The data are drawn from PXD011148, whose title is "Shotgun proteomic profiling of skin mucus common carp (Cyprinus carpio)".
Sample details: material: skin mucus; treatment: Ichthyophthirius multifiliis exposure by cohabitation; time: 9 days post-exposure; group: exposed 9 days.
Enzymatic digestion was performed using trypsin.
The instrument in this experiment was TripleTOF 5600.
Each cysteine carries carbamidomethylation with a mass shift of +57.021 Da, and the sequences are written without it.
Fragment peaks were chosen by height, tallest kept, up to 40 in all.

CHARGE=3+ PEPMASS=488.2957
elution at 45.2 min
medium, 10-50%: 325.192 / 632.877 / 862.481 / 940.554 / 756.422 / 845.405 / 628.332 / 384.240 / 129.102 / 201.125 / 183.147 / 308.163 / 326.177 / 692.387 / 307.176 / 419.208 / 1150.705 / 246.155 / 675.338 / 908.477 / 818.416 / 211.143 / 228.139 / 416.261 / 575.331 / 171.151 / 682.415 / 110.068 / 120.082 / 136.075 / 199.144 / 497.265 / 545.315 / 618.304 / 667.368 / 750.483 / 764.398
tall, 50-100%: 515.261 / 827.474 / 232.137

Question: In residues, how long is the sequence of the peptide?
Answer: Number of residues: 14.

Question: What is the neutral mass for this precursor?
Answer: The m/z less the proton mass (1.00728), all multiplied by 3, is 1461.865 Da.

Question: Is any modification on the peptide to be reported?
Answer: No, nothing to report.

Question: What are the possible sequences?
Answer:
1. VVNPLLAKLPADGR (confidence 0.99)

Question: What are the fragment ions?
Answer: 515.26 -> y5, 827.47 -> y8, 232.14 -> y2, 632.88 -> y12^2+, 940.55 -> y9, 756.42 -> y7, 628.33 -> y6, 1150.71 -> y11, 211.14 -> internal-PL, 171.15 -> a2, 682.42 -> y13^2+, 199.14 -> b2

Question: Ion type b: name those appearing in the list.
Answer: b2.

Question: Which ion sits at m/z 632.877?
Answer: It is y12^2+ at m/z 632.877: the last 12 residues (NPLLAKLPADGR), charge 2+.